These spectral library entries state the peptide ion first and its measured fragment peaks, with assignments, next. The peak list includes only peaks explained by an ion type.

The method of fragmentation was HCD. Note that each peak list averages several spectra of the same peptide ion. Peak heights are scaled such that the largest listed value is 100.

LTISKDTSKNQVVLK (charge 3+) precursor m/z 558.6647
(129.102 79) "y1-H2O"
(130.086 22) "y1-NH3"
(147.112 38) "y1"
(187.143 100) "a2"
(197.128 17) "b2-H2O"
(215.138 62) "b2"
(216.133 31) "int SK"
(242.186 10) "y2-H2O"
(243.110 8) "int NQ"
(260.196 48) "y2"
(310.211 6) "b3-H2O"
(331.159 5) "int SKD"
(342.176 12) "int NQV"
(359.264 20) "y3"
(414.769 5) "y7^2"
(444.248 4) "int ISKD"
(458.336 6) "y4"
(487.289 16) "y13^3"
(508.806 12) "y9^2"
(520.967 15) "y14^3"
(521.302 19) "y14^3 isotope"
(544.791 5) "b10^2"
(552.664 10) "precursor-H2O^3"
(566.321 5) "y10^2"
(586.396 10) "y5"
(621.859 4) "y11-NH3^2"
(630.369 24) "y11^2"
(658.372 15) "b6"
(673.884 66) "y12^2"
(674.386 83) "y12^2 isotope"
(700.436 26) "y6"
(721.427 5) "y13-H2O^2"
(730.426 61) "y13^2"
(772.440 6) "y14-NH3^2"
(780.948 35) "y14^2"
(781.450 38) "y14^2 isotope"
(828.526 11) "y7"
(1016.610 10) "y9"
(1131.649 16) "y10"
(1132.635 7) "y10 isotope"
P(correct): 0.99

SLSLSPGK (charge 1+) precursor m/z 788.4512
(147.113 8) "y1"
(155.081 3) "int PG"
(157.096 8) "int SP-CO"
(173.127 100) "a2"
(185.091 4) "int SP"
(186.123 7) "y2-H2O"
(201.122 56) "b2"
(204.133 49) "y2"
(288.154 10) "b3"
(301.185 21) "y3"
P(correct): 0.99

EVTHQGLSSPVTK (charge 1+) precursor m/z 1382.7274
(110.072 8) "immonium H"
(266.126 6) "int HQ"
(367.172 7) "int THQ"
(444.280 7) "y4"
(467.226 8) "b4"
(531.313 7) "y5"
(595.284 29) "b5"
(618.343 7) "y6"
(634.297 10) "b6-H2O"
(652.307 23) "b6"
(731.422 8) "y7"
(737.397 8) "a7"
(747.380 12) "b7-H2O"
(765.380 46) "b7"
(766.394 22) "b7 isotope"
(788.441 42) "y8"
(834.411 12) "b8-H2O"
(852.420 34) "b8"
(898.499 6) "y9-H2O"
(899.490 10) "y9-NH3"
(916.506 23) "y9"
(921.438 40) "b9-H2O"
(939.451 48) "b9"
(1053.565 11) "y10"
(1117.567 7) "b11-H2O"
(1135.575 28) "b11"
(1236.618 11) "b12"
(1364.709 97) "precursor-H2O"
(1365.711 100) "precursor-NH3"
P(correct): 0.99